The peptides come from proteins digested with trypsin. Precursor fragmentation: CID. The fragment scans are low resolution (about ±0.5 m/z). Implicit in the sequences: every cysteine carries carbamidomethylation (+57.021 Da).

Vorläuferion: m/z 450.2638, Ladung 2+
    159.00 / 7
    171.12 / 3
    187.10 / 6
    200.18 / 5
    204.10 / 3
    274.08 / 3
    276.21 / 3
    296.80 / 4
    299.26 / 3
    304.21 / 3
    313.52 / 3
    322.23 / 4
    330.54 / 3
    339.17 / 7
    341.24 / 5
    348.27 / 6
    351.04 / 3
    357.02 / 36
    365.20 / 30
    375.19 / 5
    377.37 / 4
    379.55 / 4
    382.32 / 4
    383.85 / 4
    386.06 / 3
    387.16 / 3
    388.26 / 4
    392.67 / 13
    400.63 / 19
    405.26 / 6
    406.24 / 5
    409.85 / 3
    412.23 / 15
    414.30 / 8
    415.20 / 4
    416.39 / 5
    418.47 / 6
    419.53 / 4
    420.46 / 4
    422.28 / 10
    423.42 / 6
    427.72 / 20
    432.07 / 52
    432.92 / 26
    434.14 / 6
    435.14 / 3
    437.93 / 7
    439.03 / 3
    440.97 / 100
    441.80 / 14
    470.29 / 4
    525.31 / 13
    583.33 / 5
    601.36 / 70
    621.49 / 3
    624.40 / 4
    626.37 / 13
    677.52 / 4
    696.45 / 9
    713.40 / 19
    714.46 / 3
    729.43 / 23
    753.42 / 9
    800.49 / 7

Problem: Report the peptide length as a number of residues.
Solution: 8 residues.

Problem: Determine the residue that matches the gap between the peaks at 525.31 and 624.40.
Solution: With a residue mass of 99.07, valine (V) matches the gap of 99.09.

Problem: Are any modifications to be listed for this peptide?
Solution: None.

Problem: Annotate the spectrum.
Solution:
mz,ion
276.21,y2 +EK
375.19,y3 +V
601.36,y5 +PE
729.43,y6 +K
365.20,y6^2
800.49,y7 +A
400.63,y7^2
171.12,b2 +VA
299.26,b3 +K
525.31,b5 +PE
624.40,b6 +V
753.42,b7 +E
583.33,y5-H2O
440.97,precursor-H2O^2

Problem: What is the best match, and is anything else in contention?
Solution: VAKPEVEK
Est. probability: 0.99